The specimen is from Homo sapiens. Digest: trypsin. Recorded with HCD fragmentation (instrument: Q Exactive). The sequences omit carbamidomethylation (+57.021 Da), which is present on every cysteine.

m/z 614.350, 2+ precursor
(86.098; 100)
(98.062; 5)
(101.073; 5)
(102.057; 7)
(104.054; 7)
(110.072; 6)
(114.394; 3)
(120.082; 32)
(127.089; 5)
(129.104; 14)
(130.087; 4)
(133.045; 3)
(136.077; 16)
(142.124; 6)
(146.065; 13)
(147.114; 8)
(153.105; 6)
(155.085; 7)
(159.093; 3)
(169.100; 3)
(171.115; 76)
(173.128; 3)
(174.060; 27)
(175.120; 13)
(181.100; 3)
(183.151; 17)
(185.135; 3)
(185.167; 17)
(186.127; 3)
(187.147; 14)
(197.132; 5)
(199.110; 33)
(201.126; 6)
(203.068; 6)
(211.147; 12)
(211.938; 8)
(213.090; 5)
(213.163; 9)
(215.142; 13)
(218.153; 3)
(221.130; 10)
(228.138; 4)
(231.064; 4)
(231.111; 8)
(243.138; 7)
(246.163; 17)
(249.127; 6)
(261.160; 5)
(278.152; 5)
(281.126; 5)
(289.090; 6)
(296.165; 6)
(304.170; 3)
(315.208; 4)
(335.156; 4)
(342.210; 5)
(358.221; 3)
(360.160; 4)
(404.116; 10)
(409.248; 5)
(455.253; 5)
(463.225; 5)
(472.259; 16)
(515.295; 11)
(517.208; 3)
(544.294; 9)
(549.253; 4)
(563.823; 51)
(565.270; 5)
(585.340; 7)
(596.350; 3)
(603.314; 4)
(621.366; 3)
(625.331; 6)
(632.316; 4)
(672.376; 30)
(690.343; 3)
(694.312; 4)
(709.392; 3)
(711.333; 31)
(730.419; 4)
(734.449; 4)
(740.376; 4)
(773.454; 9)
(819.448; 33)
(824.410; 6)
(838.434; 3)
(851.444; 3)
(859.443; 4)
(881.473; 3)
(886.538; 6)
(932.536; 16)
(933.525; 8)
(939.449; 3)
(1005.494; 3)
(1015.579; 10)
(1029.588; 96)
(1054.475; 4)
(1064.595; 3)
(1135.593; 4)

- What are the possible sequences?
  TPPLFSLPEAR, probability 0.99

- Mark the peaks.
  86.098 → L/I immonium
102.057 → E immonium
120.082 → F immonium
171.115 → a(2)
175.120 → y(1)
181.100 → b(2)-H2O
183.151 → internal PL-CO
199.110 → b(2)
201.126 → internal SL
211.147 → internal PL
246.163 → y(2)
278.152 → b(3)-H2O
296.165 → b(3)
409.248 → b(4)
472.259 → y(4)
515.295 → y(9)^2+
563.823 → y(10)^2+
585.340 → y(5)
625.331 → b(6)-H2O
672.376 → y(6)
819.448 → y(7)
932.536 → y(8)
1029.588 → y(9)

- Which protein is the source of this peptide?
  THO complex subunit 1 (THOC1, Q96FV9), residues 4 to 14.